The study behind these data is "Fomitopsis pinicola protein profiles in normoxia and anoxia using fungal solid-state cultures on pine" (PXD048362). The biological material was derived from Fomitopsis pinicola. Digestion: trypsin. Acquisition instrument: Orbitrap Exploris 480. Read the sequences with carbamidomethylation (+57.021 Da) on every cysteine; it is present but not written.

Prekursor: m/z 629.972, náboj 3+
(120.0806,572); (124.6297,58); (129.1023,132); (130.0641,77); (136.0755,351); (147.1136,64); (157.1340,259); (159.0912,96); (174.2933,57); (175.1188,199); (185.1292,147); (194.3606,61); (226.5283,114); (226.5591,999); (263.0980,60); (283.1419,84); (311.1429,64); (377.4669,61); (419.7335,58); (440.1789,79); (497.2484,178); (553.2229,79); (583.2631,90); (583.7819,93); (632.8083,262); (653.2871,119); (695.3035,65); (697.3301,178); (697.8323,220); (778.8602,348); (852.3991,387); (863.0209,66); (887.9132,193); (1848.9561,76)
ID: LAFYEVGDRPYWSER 0.99
Modified residues: none
Intensity explained: 58%
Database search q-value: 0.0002
Protein match: Nucleoporin (FOMPIDRAFT_98858, S8EKM3)
Precursor neutral mass: 1886.894 Da
Peak annotations:
120.0806,Imm-F
136.0755,Imm-Y
157.1340,a2
159.0912,Imm-W
175.1188,y1
185.1292,b2
440.1789,int(FYE)
497.2484,y7++
632.8083,y10++
697.3301,y11++
697.8323,y11++ 13C
778.8602,y12++
852.3991,y13++
887.9132,y14++